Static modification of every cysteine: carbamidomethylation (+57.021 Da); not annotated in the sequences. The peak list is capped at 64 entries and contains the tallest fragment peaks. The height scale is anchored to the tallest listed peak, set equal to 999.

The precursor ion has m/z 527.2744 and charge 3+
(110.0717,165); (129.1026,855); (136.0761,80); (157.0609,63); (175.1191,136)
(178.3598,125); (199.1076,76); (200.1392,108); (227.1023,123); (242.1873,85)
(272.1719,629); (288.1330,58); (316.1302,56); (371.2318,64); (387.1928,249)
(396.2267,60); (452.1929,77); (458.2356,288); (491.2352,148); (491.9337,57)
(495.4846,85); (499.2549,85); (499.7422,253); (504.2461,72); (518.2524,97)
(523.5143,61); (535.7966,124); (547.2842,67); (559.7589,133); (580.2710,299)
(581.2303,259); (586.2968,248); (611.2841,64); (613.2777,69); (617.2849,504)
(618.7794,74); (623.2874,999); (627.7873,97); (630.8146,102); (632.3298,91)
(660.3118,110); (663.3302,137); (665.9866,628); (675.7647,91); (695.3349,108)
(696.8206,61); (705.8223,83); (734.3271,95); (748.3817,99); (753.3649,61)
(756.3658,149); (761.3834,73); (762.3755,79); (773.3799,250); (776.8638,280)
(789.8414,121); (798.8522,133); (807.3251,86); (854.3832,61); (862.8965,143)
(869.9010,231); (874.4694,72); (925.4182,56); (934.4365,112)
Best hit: HEKDPVLEKEAER, 90%
Modified residues: none; Theoretical neutral mass: 1578.8002 Da; Matched intensity: 7%; Bonds covered: 6 of 12; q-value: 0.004; Precursor neutral mass: 1578.801 Da
Fragment assignments: 110.0717 (H immonium); 175.1191 (y1+); 535.7966 (y9++); 632.3298 (y5+); 761.3834 (y6+); 504.2461 (y4+); 874.4694 (y7+)

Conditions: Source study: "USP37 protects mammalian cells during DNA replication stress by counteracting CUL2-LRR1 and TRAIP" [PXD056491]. The sample was sourced from Mus musculus. Experimental condition: strain: mouse embryonic stem cells; material: cells; extract: IgG pull-down (TAP tag). Protease: trypsin. The experiment used Q Exactive as its mass spectrometer.